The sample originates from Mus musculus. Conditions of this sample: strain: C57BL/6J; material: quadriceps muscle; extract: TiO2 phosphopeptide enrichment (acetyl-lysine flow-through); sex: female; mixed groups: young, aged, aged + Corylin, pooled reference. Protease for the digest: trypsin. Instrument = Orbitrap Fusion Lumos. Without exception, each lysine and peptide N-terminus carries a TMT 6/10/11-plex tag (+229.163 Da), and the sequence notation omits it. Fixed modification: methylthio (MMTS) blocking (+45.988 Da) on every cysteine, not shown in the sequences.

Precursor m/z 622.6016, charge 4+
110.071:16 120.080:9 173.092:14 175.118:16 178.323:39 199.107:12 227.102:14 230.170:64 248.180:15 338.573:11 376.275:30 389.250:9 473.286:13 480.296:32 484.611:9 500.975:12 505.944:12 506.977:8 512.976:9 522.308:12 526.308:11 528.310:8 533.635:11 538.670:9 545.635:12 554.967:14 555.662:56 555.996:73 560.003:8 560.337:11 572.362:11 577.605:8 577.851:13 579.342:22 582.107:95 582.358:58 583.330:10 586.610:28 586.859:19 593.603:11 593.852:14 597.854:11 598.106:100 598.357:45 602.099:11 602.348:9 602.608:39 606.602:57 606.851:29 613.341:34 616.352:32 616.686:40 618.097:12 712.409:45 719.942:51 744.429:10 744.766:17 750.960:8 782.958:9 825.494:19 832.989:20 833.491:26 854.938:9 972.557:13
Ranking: {"KKS[+79.9663]M[+15.9949]EQFIVSHLTR": "99%"}
PTMs: phosphorylation on S3 and oxidation on M4
Formula: C99[13C]12H187N25[15N]3O31PS
Theoretical neutral mass: 2486.3689 Da
Share of listed intensity explained: 34%
Bonds covered: 7 of 13
Observed mass: 2486.377 Da
Residues whose order the peaks leave open: K1-Q6, L12-T13
Peak assignments: 175.118: y1+, 389.250: y3+, 526.308: y4+, 613.341: y5+, 712.409: y6+, 825.494: y7+, 972.557: y8+, 505.944: b6+++, 554.967: b7+++, 782.958: b7-H3PO4++, 598.106: precursor-H3PO4++++, 606.602: precursor-CH4SO++++, 618.097: precursor-H2O++++, 110.071: imm H, 120.080: imm F, 230.170: cleaved tag, 598.357: precursor-H3PO4++++ isotope, 606.851: precursor-CH4SO++++ isotope